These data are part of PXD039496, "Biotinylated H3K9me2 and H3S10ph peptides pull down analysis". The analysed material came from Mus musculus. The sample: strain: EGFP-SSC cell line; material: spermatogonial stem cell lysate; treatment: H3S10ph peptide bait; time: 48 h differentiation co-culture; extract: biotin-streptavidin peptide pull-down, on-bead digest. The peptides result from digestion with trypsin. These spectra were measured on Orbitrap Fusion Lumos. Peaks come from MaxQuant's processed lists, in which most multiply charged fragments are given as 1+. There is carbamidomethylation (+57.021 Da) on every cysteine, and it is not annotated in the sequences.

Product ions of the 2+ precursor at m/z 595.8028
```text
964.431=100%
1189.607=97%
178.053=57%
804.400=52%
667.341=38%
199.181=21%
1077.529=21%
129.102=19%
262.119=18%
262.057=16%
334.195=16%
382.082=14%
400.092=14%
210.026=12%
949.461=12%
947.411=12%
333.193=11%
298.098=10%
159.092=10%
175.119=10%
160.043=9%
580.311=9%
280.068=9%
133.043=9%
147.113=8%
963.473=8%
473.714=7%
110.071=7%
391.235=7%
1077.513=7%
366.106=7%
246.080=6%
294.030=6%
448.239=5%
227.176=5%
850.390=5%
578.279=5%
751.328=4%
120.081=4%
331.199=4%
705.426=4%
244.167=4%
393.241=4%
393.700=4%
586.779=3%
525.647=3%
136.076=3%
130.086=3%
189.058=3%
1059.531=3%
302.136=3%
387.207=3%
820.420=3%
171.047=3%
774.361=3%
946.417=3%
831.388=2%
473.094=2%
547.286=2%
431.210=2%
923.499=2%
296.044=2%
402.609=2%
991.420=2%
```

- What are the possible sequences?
  IICHSYLER (high)

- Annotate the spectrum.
  H immonium = 110.071; C(cam) immonium = 133.043; Y immonium = 136.076; y1 = 175.119; a2 = 199.181; b2 = 227.176; b3 = 387.207; y6-18^2 = 393.700; y7-18^2 = 473.714; y4 = 580.311; y5 = 667.341; b6 = 774.361; y6 = 804.400; y7-18 = 946.417; y7-17 = 947.411; y7 = 964.431; y8 = 1077.513

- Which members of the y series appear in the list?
  y1, y4, y5, y6, y7 and y8.

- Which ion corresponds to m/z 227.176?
  Ion b2 is the peak at m/z 227.176: the first 2 residues (II), charge 1+.

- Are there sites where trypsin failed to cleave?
  Zero missed sites.

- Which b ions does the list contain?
  b2, b3 and b6.